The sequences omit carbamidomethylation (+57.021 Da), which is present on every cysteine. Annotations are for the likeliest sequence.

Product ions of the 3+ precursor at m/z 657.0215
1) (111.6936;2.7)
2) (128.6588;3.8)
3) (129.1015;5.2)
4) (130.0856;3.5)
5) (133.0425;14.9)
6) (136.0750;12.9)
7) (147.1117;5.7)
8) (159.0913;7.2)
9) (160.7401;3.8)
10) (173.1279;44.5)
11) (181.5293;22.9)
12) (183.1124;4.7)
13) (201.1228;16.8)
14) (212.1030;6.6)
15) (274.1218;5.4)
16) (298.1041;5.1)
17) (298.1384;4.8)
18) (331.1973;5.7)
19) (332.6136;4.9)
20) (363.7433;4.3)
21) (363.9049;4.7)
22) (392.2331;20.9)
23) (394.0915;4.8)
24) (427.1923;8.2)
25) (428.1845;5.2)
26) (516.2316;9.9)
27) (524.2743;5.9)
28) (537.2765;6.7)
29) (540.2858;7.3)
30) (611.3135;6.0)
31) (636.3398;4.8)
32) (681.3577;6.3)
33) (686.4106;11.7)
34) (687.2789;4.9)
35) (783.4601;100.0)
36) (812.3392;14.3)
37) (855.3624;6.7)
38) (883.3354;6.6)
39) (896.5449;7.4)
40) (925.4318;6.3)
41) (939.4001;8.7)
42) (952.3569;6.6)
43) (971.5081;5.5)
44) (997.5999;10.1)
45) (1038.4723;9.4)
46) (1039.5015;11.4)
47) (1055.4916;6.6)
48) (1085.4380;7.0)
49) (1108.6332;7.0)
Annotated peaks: 147.11 y1 +K, 686.41 y6, 783.46 y7 +P, 392.23 y7 2+, 896.54 y8 +L, 997.60 y9 +T, 201.12 b2 +SI, 516.23 b5 +EDA, 129.10 y1-H2O, 130.09 y1-NH3, 1108.63 y10-NH3, 183.11 b2-H2O, 611.31 b6-H2O, 1055.49 b10-H2O, 173.13 a2, 524.27 PPESL internal
Possible identities:
1) SIEDAISQQTLPPESLLK (0.90)
Mods: none
Formula: C86H145N21O31
Intensity explained: 52%
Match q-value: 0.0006
Precursor neutral mass: 1968.043 Da

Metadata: The sample material stems from Lepeophtheirus salmonis. Sample conditions: material: cement (egg string material); time: adult female; extract: SDS-PAGE gel band at 100 kDa. Protease used: trypsin. Instrument and fragmentation method: Orbitrap Eclipse, HCD.